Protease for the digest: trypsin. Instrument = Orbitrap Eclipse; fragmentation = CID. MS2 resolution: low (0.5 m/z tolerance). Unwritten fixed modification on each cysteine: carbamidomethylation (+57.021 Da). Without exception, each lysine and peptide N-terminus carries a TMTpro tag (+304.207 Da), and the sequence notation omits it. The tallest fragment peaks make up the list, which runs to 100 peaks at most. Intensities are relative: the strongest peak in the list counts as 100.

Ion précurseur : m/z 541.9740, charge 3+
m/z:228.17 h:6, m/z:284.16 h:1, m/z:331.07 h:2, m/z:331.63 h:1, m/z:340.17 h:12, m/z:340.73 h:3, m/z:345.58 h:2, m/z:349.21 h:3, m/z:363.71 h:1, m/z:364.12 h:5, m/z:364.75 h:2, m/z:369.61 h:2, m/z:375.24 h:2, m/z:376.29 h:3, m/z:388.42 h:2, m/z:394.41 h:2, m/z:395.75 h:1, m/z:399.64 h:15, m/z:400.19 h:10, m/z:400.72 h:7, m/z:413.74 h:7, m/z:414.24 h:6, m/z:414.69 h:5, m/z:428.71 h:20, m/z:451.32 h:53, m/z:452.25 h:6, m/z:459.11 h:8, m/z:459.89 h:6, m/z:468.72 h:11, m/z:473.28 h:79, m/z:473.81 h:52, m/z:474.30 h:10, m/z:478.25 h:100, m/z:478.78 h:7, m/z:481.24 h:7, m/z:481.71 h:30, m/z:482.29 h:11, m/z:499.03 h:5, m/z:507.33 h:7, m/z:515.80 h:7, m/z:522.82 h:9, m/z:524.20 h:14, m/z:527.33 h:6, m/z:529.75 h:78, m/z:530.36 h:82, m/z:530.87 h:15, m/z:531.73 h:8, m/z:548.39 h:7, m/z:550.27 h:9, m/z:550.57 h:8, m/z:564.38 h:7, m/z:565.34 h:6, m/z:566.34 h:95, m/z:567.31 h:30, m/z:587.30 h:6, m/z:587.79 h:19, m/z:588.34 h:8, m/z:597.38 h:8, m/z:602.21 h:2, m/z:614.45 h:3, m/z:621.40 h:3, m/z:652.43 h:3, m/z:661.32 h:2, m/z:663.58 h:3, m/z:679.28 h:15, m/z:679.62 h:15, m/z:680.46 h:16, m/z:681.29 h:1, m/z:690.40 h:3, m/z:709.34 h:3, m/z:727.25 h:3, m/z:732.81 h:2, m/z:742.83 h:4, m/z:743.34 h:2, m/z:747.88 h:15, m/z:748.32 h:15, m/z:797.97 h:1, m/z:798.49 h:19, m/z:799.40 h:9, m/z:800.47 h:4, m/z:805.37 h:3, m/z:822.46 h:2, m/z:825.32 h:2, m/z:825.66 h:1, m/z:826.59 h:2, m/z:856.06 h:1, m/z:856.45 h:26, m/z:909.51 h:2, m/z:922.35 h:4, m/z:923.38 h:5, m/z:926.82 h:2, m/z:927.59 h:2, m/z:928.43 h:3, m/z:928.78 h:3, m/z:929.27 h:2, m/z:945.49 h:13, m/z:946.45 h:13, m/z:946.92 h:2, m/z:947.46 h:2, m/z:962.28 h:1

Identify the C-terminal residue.
The residue is lysine (K).

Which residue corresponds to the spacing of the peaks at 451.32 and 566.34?
The gap comes to 115.02. The residue that fits is aspartate (D), residue mass 115.03.

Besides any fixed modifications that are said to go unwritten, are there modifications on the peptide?
Yes. Modification entry: oxidation on M3.

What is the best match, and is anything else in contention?
1. QFM(+15.99)AFIDK (0.99)

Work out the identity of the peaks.
340.17 -> y3++ | 399.64 -> b4++ | 413.74 -> y4++ | 451.32 -> y1 | 452.25 -> y1 iso1 | 473.28 -> b5++ | 522.82 -> y6++ | 529.75 -> b6++ | 548.39 -> y2-H2O | 566.34 -> y2 | 567.31 -> y2 iso1 | 709.34 -> b3-H2O | 798.49 -> b4 | 799.40 -> b4 iso1 | 826.59 -> y4 | 945.49 -> b5

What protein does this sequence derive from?
Lipoprotein, putative (KY5_1926, A0A291Q681), residues 78 to 85.

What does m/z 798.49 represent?
The peak at m/z 798.49 comes from b4, that is, the first 4 residues (QFMA), charge 1+.

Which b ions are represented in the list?
b4, b5 and b6.